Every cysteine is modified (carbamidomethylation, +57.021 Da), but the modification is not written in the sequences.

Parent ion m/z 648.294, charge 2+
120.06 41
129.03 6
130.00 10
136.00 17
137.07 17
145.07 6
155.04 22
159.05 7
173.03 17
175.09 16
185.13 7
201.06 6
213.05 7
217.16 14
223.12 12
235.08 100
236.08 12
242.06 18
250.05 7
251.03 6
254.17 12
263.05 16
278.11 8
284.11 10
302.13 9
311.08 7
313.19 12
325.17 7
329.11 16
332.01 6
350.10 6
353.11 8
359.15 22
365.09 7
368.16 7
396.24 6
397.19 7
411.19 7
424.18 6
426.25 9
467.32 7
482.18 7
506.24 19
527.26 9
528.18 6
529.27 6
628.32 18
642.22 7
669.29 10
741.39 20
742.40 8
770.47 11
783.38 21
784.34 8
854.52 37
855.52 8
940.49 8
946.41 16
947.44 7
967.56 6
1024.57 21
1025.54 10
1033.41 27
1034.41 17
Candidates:
  DFSYNYFGFK(+8.01) - almost certain
Matched intensity: 46%; Bond coverage: 8 of 9; From protein: Ribonucleoside-diphosphate reductase large subunit (RRM1, P23921); Species: Homo sapiens; Precursor neutral mass: 1294.573 Da; Order not shown by the fragments: D1-F2
Fragment matches:
120.06 41 Imm-F
129.03 6 n/a
130.00 10 n/a
136.00 17 Imm-Y
137.07 17 y1-18
145.07 6 n/a
155.04 22 y1
159.05 7 n/a
173.03 17 n/a
175.09 16 n/a
185.13 7 n/a
201.06 6 n/a
213.05 7 n/a
217.16 14 n/a
223.12 12 n/a
235.08 100 a2
236.08 12 n/a
242.06 18 n/a
250.05 7 n/a
251.03 6 n/a
254.17 12 n/a
263.05 16 b2
278.11 8 n/a
284.11 10 y2-18
302.13 9 y2
311.08 7 n/a
313.19 12 n/a
325.17 7 n/a
329.11 16 n/a
332.01 6 b3-18
350.10 6 b3
353.11 8 n/a
359.15 22 y3
365.09 7 n/a
368.16 7 n/a
396.24 6 n/a
397.19 7 n/a
411.19 7 n/a
424.18 6 n/a
426.25 9 n/a
467.32 7 n/a
482.18 7 n/a
506.24 19 y4
527.26 9 n/a
528.18 6 n/a
529.27 6 n/a
628.32 18 n/a
642.22 7 n/a
669.29 10 y5
741.39 20 n/a
742.40 8 n/a
770.47 11 n/a
783.38 21 y6
784.34 8 y6+i
854.52 37 n/a
855.52 8 n/a
940.49 8 n/a
946.41 16 y7
947.44 7 y7+i
967.56 6 n/a
1024.57 21 n/a
1025.54 10 n/a
1033.41 27 y8
1034.41 17 y8+i

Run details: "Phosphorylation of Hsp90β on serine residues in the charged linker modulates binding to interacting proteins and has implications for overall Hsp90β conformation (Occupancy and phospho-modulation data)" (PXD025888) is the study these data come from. Origin (species): Homo sapiens. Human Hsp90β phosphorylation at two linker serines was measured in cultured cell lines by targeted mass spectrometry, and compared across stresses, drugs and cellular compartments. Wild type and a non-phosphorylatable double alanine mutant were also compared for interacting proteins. Measurements were performed with Orbitrap Fusion as the instrument. Expect fragment mass errors of up to 0.5 m/z.